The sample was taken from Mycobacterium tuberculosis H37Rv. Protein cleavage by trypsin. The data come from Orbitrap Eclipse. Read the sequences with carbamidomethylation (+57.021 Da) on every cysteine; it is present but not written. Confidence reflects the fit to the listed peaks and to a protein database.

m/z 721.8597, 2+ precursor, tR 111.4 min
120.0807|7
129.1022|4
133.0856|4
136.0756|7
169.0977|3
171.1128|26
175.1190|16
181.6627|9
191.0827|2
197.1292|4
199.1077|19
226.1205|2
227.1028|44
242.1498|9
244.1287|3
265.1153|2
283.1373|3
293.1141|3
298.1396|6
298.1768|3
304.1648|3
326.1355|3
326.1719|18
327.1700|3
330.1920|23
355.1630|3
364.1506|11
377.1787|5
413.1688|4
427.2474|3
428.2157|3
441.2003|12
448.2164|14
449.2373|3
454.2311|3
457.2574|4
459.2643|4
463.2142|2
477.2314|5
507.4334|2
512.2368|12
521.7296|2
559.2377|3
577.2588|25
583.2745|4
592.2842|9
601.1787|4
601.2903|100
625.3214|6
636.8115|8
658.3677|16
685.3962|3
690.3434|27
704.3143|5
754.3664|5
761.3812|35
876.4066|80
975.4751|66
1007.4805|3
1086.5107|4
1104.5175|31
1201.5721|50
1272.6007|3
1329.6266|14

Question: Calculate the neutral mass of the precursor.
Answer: Mass (neutral) 1441.705 Da, computed as (m/z − 1.00728) × 2.

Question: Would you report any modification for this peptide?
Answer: No, none to report.

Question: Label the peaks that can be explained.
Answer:
ion	m/z
y1	175.12
y3	377.18
y4	448.22
y5	577.26
y6	690.34
y7	761.38
y8	876.41
y9	975.48
y10	1104.52
y11	1201.57
y11^2	601.29
y12	1272.60
y12^2	636.81
y13	1329.63
b2	171.11
b3	242.15
y10-H2O	1086.51
y11-H2O^2	592.28
AP internal	169.10
PE-CO internal	199.11
GAP internal	226.12
PE internal	227.10
APE internal	298.14
PEV internal	326.17
GAPE internal	355.16
PEVD internal	441.20
PEVDA internal	512.24
PEVDAI internal	625.32

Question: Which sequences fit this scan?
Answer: IGAPEVDAIEASDR
Probability: 99%
Runners-up: none

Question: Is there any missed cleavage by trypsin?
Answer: Count: 0.

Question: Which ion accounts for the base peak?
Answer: mz=601.2903; ion=y11^2; description=the last 11 residues (PEVDAIEASDR), charge 2+